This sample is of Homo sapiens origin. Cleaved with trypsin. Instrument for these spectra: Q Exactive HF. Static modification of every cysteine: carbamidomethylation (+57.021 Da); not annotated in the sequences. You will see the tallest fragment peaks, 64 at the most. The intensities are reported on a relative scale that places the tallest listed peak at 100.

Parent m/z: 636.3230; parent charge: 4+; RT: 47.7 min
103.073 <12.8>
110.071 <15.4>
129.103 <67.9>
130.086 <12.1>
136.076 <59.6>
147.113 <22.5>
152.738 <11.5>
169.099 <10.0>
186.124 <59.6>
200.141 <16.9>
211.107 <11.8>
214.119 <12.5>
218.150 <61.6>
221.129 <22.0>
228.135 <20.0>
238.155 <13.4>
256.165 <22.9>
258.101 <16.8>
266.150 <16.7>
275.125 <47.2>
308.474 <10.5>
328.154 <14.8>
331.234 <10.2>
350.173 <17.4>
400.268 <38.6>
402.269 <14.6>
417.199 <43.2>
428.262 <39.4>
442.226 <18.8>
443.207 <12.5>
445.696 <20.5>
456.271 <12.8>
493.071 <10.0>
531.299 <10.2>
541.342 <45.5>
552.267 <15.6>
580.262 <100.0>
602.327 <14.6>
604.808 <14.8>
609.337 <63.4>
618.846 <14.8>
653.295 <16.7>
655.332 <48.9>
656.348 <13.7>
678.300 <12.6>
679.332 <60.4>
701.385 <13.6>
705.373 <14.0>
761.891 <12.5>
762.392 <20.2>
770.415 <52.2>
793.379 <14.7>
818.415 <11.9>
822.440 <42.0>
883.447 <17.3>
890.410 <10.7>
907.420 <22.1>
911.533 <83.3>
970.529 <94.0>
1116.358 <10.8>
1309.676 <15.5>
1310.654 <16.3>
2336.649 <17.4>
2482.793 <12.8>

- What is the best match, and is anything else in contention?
  HHAAYVNNLNVTEEKYQEALAK
Probability correct: 99%

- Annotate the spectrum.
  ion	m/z
b5	580.262
y1-H2O	129.103
y2	218.150
b6	679.332
imm. Y	136.076
y11++	655.332
b2	275.125
b4	417.199
y7	822.440
internal-ALA	256.165
y1	147.113
b8	907.420
b8-NH3++	445.696
y13++ M+1	762.392
y2-H2O	200.141
a5	552.267
y11	1309.676
imm. H	110.071
b3-H2O	328.154
y10++	604.808
b7	793.379
y4	402.269
y13++	761.891
internal-HAAY	443.207
y1-NH3	130.086
y3	331.234

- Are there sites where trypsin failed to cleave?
  1, located after K15.

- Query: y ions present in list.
  y1, y2, y3, y4, y7, y10, y11 and y13.

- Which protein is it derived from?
  Superoxide dismutase [Mn], mitochondrial (SOD2, P04179), residues 54 to 75.